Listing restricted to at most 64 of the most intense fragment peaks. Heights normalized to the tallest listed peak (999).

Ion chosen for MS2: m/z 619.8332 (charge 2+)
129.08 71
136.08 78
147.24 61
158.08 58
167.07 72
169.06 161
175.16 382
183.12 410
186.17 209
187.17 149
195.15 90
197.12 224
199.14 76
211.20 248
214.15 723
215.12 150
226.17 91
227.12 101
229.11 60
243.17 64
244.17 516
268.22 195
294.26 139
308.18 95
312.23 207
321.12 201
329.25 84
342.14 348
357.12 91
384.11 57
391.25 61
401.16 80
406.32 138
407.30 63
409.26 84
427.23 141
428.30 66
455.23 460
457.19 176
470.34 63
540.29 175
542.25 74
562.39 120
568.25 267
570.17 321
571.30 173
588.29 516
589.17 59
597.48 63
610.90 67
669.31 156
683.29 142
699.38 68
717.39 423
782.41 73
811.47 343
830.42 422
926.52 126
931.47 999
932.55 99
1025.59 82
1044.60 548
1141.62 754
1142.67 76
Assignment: VNVDPEDLIPK (prob. 90%); else NVVTREHLDR (prob. 5%)
The evidence is split between these peptides.
Modifications: none | Monoisotopic mass: 1237.6554 Da | Precursor mass error: -2.9 ppm | Share of listed intensity explained: 27% | Bonds covered: 8 of 10
Assignments (first sequence):
129.08  y1-H2O
147.24  y1
186.17  a2
197.12  b2-NH3
214.15  b2
226.17  y2-H2O
227.12  y2-NH3
244.17  y2
357.12  y3
406.32  y7²⁺
470.34  y4
568.25  y5-NH3
570.17  y10²⁺
610.90  p-H2O²⁺
811.47  y7
926.52  y8
1025.59  y9

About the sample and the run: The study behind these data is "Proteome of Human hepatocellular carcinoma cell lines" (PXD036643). The sample is from Homo sapiens. Experimental condition: run type: fraction series; strain: HCCLM3; material: cultured cells; health: hepatocellular carcinoma; medium: DMEM with 10% fetal bovine serum; extract: whole-cell lysate tryptic peptides, high-pH reversed-phase fractionated; fraction: 3. The protease here was trypsin. Note that the data were acquired on Q Exactive HF with HCD fragmentation. Low-resolution MS/MS; allow 0.5 m/z on fragment masses.